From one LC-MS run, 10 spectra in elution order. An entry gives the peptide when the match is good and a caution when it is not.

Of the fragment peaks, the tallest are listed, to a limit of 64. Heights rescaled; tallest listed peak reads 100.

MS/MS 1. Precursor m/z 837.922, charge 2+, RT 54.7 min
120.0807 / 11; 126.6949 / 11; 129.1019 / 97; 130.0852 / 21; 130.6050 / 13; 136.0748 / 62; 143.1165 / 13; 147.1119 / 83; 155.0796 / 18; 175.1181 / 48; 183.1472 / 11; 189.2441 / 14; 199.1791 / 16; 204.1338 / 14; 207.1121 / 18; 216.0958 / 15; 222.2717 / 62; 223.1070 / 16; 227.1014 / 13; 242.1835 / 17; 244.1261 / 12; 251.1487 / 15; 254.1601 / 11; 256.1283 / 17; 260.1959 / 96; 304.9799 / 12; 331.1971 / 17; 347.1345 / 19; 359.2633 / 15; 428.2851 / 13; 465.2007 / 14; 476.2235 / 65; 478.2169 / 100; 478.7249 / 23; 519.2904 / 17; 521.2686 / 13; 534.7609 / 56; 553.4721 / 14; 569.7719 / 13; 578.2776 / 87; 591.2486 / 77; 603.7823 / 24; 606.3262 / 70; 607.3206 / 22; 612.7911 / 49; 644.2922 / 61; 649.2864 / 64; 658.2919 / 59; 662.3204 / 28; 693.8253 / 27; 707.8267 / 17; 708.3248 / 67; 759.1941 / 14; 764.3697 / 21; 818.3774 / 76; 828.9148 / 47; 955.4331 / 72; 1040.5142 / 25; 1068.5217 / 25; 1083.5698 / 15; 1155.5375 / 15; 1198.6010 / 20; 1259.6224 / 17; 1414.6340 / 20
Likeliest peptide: RFGDDLNHISC(cam)VIK picked at isotope +1
Match confidence: 0.99
What each peak is:
F immonium: 120.0807
y1-H2O: 129.1019
y1-NH3: 130.0852
y1: 147.1119
y2-H2O: 242.1835
HI internal: 251.1487
y2: 260.1959
SC(cam)V internal: 347.1345
y3: 359.2633
b4: 476.2235
b8^2+: 478.2169
y4: 519.2904
b9^2+: 534.7609
b10-NH3^2+: 569.7719
b10^2+: 578.2776
b5: 591.2486
y5: 606.3262
b11-H2O^2+: 649.2864
b11^2+: 658.2919
b12^2+: 707.8267
b12^2+ M+1: 708.3248
b13^2+: 764.3697
b7: 818.3774
prec-NH3^2+: 828.9148
b8: 955.4331
b9: 1068.5217
b10: 1155.5375
b12: 1414.6340

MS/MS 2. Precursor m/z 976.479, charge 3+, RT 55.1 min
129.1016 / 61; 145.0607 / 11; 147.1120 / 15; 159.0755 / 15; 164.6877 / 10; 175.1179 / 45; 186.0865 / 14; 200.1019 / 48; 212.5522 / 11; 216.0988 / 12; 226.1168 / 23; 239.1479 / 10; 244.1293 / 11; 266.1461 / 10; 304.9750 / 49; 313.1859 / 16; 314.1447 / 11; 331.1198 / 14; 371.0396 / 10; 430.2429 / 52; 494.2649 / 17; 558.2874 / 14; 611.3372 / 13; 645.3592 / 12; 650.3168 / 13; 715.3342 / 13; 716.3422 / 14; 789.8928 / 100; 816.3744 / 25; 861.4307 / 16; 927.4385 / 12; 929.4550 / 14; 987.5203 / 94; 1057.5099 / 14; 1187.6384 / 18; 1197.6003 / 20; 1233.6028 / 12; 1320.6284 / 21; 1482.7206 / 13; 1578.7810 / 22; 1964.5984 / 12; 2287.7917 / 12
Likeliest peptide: KQYILEESTLSGQQSDMPGSTSKPWK picked at isotope +2
Match confidence: 0.60
What each peak is:
y1-H2O: 129.1016
y1: 147.1120
b2-H2O: 239.1479
SKP internal: 313.1859
GQQ internal: 314.1447
y3: 430.2429
y9^2+: 494.2649
PGSTSK internal: 558.2874
y9: 987.5203
y12: 1320.6284

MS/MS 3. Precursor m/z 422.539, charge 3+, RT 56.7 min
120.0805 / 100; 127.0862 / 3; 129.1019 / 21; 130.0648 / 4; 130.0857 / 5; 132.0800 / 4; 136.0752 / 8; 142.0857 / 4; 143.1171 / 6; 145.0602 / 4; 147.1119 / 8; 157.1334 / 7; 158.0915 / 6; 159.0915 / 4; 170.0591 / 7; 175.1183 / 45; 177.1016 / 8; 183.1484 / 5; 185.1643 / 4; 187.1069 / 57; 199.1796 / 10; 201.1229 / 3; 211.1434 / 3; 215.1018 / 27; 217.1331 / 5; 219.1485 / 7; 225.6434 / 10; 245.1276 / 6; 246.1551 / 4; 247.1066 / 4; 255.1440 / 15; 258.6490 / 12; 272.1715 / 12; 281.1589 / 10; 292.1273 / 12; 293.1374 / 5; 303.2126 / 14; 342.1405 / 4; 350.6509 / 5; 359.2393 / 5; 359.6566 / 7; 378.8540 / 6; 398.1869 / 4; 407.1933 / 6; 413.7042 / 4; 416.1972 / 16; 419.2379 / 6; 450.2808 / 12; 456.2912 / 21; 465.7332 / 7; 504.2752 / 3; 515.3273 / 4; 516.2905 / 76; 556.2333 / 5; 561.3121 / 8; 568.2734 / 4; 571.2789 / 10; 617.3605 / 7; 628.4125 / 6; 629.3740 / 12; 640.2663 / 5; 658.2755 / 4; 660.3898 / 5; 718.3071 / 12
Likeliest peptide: STFVLDEFKR plus an aluminium ion in place of three protons (+23.958 Da), site not determined
Match confidence: 0.90
What each peak is:
F immonium: 120.0805
y1-NH3: 158.0915
y1: 175.1183
y3-NH3^2+: 217.1331
y3^2+: 225.6434
y4-H2O^2+: 281.1589
y2: 303.2126
y5-H2O^2+: 350.6509
y5^2+: 359.6566
y6-H2O^2+: 407.1933
y6^2+: 416.1972
y3: 450.2808
y7^2+: 465.7332
y4-H2O: 561.3121
y5: 718.3071

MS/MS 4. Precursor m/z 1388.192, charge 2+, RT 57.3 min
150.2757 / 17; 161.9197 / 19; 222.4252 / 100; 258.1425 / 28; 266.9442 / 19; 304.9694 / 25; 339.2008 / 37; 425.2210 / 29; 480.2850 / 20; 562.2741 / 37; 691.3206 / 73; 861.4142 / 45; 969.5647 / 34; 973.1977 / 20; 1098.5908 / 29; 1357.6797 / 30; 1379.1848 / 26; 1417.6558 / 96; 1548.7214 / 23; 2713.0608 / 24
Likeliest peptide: VGTVIGSNKLEQMPSKEDAVEHFMK picked at isotope +1
Match confidence: 0.90
What each peak is:
b3: 258.1425
b4-H2O: 339.2008
y3: 425.2210
y4: 562.2741
y5: 691.3206
y7: 861.4142
b10: 969.5647
b11: 1098.5908
b13: 1357.6797
prec-NH3^2+: 1379.1848
y12: 1417.6558
y13: 1548.7214

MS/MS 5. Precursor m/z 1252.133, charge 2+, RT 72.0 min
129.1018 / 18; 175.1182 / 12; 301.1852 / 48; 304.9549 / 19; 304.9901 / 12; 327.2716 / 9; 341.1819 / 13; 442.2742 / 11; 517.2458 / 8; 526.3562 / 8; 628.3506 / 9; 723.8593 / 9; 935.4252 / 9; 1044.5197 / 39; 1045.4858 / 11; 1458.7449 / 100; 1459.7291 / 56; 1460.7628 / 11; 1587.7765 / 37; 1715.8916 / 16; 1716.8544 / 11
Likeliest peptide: GTTVEADLKEPQSNLYQWGPLR picked at isotope +1
Match confidence: 0.90
What each peak is:
y1: 175.1182
b4-H2O: 341.1819
y4: 442.2742
y5: 628.3506
b10: 1044.5197
y12: 1458.7449
y13: 1587.7765
y14: 1715.8916

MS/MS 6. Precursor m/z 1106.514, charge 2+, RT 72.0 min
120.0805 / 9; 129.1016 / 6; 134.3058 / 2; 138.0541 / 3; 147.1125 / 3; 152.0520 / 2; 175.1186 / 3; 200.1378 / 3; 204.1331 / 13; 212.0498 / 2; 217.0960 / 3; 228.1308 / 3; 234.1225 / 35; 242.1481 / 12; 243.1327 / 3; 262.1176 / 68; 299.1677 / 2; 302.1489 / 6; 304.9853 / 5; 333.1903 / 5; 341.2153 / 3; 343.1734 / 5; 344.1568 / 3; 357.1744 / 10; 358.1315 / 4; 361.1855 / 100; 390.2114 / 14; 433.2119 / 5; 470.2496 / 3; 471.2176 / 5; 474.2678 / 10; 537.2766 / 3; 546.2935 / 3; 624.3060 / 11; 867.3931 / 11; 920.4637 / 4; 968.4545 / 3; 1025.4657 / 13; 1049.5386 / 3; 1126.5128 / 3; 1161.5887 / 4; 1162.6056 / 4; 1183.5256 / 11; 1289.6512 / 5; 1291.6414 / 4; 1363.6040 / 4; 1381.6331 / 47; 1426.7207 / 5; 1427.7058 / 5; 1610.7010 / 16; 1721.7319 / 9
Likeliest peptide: NFVIQGGDPTGTGTGGESFWGK
Match confidence: 0.99
What each peak is:
F immonium: 120.0805
y1-H2O: 129.1016
y1: 147.1125
y2: 204.1331
a2: 234.1225
IQ internal: 242.1481
b2: 262.1176
IQG internal: 299.1677
a3: 333.1903
VIQ internal: 341.2153
b3-H2O: 343.1734
b3-NH3: 344.1568
PTGT internal: 357.1744
QGGD internal: 358.1315
b3: 361.1855
y3: 390.2114
b4: 474.2678
y4: 537.2766
y5: 624.3060
y8: 867.3931
y10: 1025.4657
y11: 1126.5128
y12: 1183.5256
y14: 1381.6331
y17: 1610.7010
y18-NH3: 1721.7319

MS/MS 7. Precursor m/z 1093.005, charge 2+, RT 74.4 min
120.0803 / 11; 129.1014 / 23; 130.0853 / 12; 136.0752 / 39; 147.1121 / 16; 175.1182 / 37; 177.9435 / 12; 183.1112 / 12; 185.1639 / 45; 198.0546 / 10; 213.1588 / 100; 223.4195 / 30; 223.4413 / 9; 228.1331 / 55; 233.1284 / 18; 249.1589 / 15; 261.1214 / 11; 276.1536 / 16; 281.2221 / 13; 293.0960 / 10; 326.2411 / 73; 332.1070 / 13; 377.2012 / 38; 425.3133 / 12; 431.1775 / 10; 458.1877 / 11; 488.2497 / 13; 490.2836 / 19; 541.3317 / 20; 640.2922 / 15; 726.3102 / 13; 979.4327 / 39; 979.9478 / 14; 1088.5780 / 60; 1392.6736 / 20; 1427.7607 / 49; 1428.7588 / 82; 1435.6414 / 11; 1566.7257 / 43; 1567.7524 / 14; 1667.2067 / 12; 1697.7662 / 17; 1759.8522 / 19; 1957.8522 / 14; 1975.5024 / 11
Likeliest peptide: INPYMSSPC(cam)HIEMILTEK + a sodium ion in place of a proton (+21.982 Da) (site open)
Match confidence: 0.90
What each peak is:
y1-H2O: 129.1014
y1-NH3: 130.0853
Y immonium: 136.0752
y1: 147.1121
b2: 228.1331
y2: 276.1536
y3: 377.2012
b4: 488.2497
y4: 490.2836
b12^2+: 726.3102
y16^2+: 979.4327
y11: 1392.6736
y13: 1566.7257
y14: 1697.7662
y16: 1957.8522

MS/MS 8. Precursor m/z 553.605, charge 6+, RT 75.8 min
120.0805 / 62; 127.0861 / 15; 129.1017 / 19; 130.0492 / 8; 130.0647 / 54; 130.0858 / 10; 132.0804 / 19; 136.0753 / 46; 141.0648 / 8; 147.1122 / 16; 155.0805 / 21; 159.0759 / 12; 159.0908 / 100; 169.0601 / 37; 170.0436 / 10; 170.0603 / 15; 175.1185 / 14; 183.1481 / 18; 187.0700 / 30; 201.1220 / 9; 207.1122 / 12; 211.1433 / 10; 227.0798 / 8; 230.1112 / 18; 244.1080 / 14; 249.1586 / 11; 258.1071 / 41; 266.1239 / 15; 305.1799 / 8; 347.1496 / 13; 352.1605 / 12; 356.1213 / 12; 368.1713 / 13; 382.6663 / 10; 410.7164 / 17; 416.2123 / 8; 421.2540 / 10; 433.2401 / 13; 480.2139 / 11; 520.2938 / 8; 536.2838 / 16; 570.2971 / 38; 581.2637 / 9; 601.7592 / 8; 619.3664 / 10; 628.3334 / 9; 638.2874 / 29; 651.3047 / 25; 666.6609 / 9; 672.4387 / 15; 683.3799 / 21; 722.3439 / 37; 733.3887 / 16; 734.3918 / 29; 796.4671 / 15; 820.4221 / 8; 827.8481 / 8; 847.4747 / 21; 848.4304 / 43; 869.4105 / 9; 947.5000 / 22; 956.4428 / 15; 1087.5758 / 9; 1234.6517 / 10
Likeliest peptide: VDHQTGPIVWGEPGTN(deam)GQHAFYQLIHQGTK
Match confidence: 0.98
What each peak is:
F immonium: 120.0805
GP-CO internal: 127.0861
y1-H2O: 129.1017
y1-NH3: 130.0858
Y immonium: 136.0753
TG-H2O internal: 141.0648
y1: 147.1122
GP internal: 155.0805
TG internal: 159.0759
W immonium: 159.0908
GE-H2O internal: 169.0601
PI-CO internal: 183.1481
GE internal: 187.0700
PI internal: 211.1433
QT internal: 230.1112
WG internal: 244.1080
HQ internal: 266.1239
y3: 305.1799
b3: 352.1605
b7^2+: 368.1713
y4-NH3: 416.2123
y4: 433.2401
b4: 480.2139
y5: 570.2971
b5: 581.2637
b6: 638.2874
b12-H2O^2+: 651.3047
y18^3+: 666.6609
y6: 683.3799
y7: 796.4671
a8: 820.4221
b8: 848.4304
b9: 947.5000
y9: 1087.5758
y10: 1234.6517

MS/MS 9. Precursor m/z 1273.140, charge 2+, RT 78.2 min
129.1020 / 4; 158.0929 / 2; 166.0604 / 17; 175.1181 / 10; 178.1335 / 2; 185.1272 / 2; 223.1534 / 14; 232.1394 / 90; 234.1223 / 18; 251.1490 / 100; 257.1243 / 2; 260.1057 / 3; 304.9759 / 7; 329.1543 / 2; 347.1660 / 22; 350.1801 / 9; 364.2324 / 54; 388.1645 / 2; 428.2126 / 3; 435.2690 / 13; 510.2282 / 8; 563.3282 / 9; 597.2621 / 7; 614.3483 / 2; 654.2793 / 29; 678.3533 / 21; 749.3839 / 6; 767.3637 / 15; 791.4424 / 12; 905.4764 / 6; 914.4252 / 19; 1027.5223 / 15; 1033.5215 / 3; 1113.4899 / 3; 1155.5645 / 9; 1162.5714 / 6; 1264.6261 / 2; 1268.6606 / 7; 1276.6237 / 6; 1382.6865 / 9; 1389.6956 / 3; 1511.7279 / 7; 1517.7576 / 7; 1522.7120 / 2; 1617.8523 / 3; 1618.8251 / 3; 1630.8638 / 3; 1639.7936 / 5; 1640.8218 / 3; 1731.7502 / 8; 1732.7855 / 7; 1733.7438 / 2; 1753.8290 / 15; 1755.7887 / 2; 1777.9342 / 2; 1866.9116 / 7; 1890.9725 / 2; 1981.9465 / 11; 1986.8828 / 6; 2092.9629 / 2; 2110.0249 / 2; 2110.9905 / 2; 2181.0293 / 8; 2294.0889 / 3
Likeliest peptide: LHIAQDINQENLQLFLGSYN(deam)GR picked at isotope +1
Match confidence: 0.90
What each peak is:
y1-NH3: 158.0929
y1: 175.1181
IA internal: 185.1272
a2: 223.1534
y2: 232.1394
b2: 251.1490
y3-H2O: 329.1543
y3: 347.1660
b3: 364.2324
IAQD internal: 428.2126
b4: 435.2690
y4: 510.2282
b5: 563.3282
y5: 597.2621
y6: 654.2793
b6: 678.3533
y7: 767.3637
b7: 791.4424
b8: 905.4764
y8: 914.4252
y9: 1027.5223
b9: 1033.5215
y10: 1155.5645
b10: 1162.5714
y11: 1268.6606
b11: 1276.6237
y12: 1382.6865
b12: 1389.6956
y13: 1511.7279
b13: 1517.7576
b14: 1630.8638
y14: 1639.7936
y15: 1753.8290
b15: 1777.9342
y16: 1866.9116
b16: 1890.9725
y17: 1981.9465
y18-NH3: 2092.9629
y18: 2110.0249
y19: 2181.0293
y20: 2294.0889

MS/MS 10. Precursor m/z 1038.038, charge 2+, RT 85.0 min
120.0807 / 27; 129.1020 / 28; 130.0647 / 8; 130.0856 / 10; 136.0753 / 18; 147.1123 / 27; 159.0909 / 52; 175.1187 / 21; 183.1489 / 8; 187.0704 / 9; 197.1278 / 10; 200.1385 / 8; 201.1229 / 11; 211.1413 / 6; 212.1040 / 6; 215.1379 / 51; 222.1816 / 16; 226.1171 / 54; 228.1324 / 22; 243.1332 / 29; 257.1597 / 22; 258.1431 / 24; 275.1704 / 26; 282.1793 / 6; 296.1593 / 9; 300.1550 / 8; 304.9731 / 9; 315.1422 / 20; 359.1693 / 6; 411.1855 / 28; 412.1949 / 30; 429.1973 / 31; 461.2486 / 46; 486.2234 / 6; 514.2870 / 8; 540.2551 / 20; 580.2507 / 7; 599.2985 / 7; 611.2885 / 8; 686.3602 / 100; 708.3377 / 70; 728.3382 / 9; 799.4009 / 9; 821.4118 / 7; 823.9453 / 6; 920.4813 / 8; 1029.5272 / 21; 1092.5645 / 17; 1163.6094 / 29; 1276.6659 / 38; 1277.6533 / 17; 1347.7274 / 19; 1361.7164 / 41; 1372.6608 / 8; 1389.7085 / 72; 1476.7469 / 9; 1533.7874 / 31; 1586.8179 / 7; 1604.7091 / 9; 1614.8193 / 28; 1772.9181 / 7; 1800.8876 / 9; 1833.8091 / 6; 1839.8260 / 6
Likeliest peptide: not identified

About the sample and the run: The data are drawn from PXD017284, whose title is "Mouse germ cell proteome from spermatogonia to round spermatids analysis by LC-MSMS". The origin of the sample is Mus musculus. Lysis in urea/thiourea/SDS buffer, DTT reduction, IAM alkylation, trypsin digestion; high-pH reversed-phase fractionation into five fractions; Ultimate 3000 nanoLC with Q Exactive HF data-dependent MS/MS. Sample conditions: material: male germ cells; fraction: fraction 3. Protein digestion was performed with trypsin. Fragment spectra were generated by HCD and measured on Q Exactive HF.